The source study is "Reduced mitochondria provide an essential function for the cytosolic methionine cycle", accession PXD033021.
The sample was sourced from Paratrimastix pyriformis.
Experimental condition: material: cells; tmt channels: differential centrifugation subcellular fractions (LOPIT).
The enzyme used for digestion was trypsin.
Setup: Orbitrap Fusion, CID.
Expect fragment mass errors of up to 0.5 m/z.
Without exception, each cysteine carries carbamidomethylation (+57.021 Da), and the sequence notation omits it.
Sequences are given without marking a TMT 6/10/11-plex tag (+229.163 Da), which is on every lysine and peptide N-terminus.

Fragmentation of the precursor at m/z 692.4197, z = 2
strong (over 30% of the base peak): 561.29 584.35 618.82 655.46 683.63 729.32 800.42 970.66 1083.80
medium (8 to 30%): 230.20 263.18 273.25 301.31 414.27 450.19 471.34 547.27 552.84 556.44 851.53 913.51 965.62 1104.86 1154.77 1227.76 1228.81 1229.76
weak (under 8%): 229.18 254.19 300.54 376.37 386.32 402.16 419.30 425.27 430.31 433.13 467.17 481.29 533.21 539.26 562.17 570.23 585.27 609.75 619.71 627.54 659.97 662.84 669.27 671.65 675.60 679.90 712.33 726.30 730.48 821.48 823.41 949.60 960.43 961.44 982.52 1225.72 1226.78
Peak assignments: y2 at 263.18 | y3 at 419.30 | y4 at 533.21 | y6 at 729.32 | y7 at 800.42 | y8 at 913.51 | y9 at 970.66 | y10 at 1083.80 | b1 at 301.31 | b2 at 414.27 | b3 at 471.34 | b4 at 584.35 | b5 at 655.46 | b7 at 851.53 | b8 at 965.62 | b9²⁺ at 561.29 | y3-NH3 at 402.16 | y6-NH3 at 712.33 | a1 at 273.25 | a2 at 386.32 | a4 at 556.44 | prec-H2O²⁺ at 683.63 | b4+i at 585.27 | y6+i at 730.48
Possible peptides:
* ALGLAPVNRPF - 99%
PTMs: only the fixed ones | Calculated monoisotopic mass: 1382.8237 Da | Explained intensity: 69% | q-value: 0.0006 | Source protein: Acetyl-CoA synthetase (PAPYR_1269, A0ABQ8UX06) | Taxon: Paratrimastix pyriformis | Observed mass: 1382.825 Da | Termini: one end was not made by the enzyme